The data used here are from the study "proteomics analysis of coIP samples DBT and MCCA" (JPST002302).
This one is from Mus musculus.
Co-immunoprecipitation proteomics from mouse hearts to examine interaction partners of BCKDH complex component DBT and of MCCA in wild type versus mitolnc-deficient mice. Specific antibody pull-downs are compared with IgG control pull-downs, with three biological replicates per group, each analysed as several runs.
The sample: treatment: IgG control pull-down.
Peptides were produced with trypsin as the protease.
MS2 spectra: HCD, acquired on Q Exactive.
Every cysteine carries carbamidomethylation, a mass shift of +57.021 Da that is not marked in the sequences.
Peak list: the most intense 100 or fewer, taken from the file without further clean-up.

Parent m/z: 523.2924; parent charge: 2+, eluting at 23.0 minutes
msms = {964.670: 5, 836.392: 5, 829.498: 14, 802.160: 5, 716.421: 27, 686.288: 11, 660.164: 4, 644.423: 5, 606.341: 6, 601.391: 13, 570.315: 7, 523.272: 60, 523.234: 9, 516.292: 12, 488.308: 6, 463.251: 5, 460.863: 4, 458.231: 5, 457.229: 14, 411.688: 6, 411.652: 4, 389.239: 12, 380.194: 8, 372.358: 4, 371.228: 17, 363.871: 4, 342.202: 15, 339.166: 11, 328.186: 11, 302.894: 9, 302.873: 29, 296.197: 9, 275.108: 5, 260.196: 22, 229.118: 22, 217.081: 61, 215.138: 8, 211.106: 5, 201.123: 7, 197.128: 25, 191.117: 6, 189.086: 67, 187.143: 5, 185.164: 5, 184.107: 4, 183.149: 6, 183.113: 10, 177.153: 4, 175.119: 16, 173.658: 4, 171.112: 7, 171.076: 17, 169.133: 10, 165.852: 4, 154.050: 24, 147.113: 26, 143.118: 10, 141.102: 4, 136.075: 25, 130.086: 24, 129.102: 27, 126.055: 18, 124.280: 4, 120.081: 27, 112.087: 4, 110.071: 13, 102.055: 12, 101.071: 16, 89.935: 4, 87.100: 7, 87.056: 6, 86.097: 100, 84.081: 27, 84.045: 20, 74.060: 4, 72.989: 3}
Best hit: SEIDLVQ(+0.98)IK
Est. probability: 99%
Alternative assignments: none
Mods: deamidation on Q7 | Molecular formula: C46H80N10O17 | Calculated mass: 1044.5703 Da | Matched intensity: 49% | Order taken from the database: S1-E2
Ions assigned:
86.097	L/I immonium
189.086	a2
217.081	b2
716.421	y6
129.102	y1-H2O
84.081	K-NH3 immonium
147.113	y1
130.086	y1-NH3
260.196	y2
84.045	E-H2O immonium
371.228	y3-H2O
342.202	int IDL
457.229	int DLVQ(+0.98)
829.498	y7
601.391	y5
102.055	E immonium
389.239	y3
328.186	int DLV
87.100	L/I immonium M+1
488.308	y4
458.231	int DLVQ(+0.98) M+1